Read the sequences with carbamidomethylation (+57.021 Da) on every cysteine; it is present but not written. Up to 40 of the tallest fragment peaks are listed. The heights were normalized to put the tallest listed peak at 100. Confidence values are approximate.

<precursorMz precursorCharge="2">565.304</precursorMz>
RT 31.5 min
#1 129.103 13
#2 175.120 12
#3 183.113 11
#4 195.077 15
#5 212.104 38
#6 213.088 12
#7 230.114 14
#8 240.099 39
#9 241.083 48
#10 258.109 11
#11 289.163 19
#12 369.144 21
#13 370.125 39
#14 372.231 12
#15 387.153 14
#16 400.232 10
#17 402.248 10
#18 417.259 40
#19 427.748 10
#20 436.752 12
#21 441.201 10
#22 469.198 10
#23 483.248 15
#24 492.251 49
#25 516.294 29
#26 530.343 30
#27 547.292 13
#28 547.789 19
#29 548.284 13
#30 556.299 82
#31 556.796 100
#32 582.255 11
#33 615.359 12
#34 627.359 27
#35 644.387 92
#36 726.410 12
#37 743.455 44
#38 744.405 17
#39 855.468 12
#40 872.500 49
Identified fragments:
ion	m/z
y3 +NRK	417.259
y4 +I	530.343
y5 +N	644.387
y6 +V	743.455
y6++	372.231
y7 +E	872.500
y7++	436.752
b2 +QE	258.109
b3 +E	387.153
b8++	492.251
y1-H2O	129.103
y3-NH3	400.232
y5-NH3	627.359
y7-NH3	855.468
y7-H2O++	427.748
b2-H2O	240.099
b2-NH3	241.083
b3-H2O	369.144
b3-NH3	370.125
b4-NH3	469.198
b5-H2O	582.255
b8-H2O++	483.248
a2	230.114
precursor-H2O++	556.299
precursor-NH3++	556.796
Assignment: QEEVNINRK, very high
Modifications: none | Intensity explained: 77% | Protein match: Septin-9 (SEPTIN9, Q9UHD8) | Protein's organism: Homo sapiens

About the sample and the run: The sample was prepared from Homo sapiens. Fragment ions were generated by HCD.